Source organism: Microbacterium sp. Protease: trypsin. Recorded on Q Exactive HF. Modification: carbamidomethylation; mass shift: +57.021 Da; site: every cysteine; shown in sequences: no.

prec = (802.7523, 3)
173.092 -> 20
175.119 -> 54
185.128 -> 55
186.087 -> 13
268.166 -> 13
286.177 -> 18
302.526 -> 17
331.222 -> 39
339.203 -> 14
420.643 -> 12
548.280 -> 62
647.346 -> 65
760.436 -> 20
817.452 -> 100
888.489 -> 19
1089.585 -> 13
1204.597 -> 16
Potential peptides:
1. ALTAQGFTREELSNAGLVSTGQR (90%)
Modified residues: none; Elemental formula: C101H168N32O36; Theoretical neutral mass: 2405.2299 Da; Precursor mass error: +2.1 ppm; Matched intensity: 85%; Bond coverage: 9 of 22; Precursor neutral mass: 2405.235 Da; Order not fixed by the main ion series: A1-L2, A4-E11, L12-N14, S19-Q22
Identified fragments:
y1 175.119
y5 548.280
y6 647.346
y7 760.436
y8 817.452
y9 888.489
b2 185.128
b3 286.177
b11 1204.597
b3-H2O 268.166
b4-H2O 339.203
int. TA 173.092
int. QG 186.087